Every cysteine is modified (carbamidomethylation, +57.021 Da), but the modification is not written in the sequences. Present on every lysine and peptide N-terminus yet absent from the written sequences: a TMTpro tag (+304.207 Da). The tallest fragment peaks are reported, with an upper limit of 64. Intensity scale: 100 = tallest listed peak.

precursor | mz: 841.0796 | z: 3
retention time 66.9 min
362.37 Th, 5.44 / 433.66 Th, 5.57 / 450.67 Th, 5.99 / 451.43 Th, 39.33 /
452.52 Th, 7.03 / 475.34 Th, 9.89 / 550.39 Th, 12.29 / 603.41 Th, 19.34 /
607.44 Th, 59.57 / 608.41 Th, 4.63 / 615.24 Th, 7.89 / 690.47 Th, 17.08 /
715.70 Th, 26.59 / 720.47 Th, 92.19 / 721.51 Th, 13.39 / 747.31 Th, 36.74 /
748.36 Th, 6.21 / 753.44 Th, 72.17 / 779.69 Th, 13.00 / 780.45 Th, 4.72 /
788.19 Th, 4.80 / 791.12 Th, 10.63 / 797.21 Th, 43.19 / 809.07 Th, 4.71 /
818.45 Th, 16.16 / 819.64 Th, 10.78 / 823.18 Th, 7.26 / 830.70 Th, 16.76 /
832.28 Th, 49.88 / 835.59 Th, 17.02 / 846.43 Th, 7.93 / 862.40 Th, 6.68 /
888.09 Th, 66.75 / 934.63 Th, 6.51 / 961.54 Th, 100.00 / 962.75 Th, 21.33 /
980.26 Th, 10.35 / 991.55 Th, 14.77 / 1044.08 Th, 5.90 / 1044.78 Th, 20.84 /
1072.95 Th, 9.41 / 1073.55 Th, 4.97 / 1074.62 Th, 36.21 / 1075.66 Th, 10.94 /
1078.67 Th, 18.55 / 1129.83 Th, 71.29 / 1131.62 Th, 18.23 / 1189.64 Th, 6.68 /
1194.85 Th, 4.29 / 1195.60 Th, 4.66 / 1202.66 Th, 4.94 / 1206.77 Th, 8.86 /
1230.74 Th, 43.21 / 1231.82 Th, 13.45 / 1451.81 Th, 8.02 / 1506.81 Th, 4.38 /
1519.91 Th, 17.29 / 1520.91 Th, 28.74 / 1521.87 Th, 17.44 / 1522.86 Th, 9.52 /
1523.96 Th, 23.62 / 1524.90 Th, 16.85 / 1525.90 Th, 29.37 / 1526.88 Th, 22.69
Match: EKPSYDTETDPSEGLMN - firm
Calculated monoisotopic mass: 2520.2187 Da | Mass error: -0.7 ppm | Explained intensity: 25% | Backbone bonds with an ion: 8 of 16 | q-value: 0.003 | Source protein: Calcyclin-binding protein (CACYBP, Q9HB71) | Protein positions: 177-193 | Species: Homo sapiens | Observed mass: 2520.217 Da | Termini: one end was not made by the enzyme | Stretches of unproven order: E1-K2, P3-Y5, D6-T7, E8-T9, P11-S12, E13-G14, M16-N17
Marked peaks:
433.66,b2(2+)
607.44,b5(2+)
715.70,b7(2+)
747.31,y7
748.36,y7 isotope
830.70,b9(2+)
862.40,y8
888.09,b10(2+)
980.26,b12(2+)
1044.78,y16(2+) or b13(2+)
1072.95,b14(2+)
1129.83,b15(2+)

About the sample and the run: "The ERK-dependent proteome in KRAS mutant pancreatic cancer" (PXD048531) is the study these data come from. The sample originates from Homo sapiens. Recorded for this sample: material: cultured cells; health: pancreatic ductal adenocarcinoma (KRAS mutant); extract: total peptides (global proteome); multiplexed conditions: SCH772984 1 uM vs vehicle (DMSO), 1 h and 24 h; fraction: 8. Digestion of the proteins employed trypsin. Mass spectrometer Orbitrap Fusion Lumos, fragmentation CID. Expect fragment mass errors of up to 0.5 m/z.